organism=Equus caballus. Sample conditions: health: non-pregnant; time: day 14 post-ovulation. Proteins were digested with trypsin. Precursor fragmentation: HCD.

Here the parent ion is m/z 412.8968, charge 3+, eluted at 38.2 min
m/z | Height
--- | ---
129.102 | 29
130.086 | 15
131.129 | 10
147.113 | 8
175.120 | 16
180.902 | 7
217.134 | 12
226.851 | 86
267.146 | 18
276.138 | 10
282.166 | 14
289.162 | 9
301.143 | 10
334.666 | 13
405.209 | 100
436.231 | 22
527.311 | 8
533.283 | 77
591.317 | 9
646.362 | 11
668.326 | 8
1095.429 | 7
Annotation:
- 175.120: y1
- 289.162: y2
- 436.231: y3
- 533.283: y4
- 267.146: y4(2+)
- 646.362: y5
- 591.317: b5
Best hit: TTM[Oxidation]KIIPFNR 0.99
Modifications: oxidation on M3
Molecular formula: C55H93N15O15S
Precursor error: -0.9 ppm
Intensity explained: 33%
Cleavages seen: 5 of 9
From protein: Fibrinogen gamma chain (FGG, F6W2Y1)
Protein positions: 415-424
Organism: Equus caballus
Order not fixed by the main ion series: T1-I5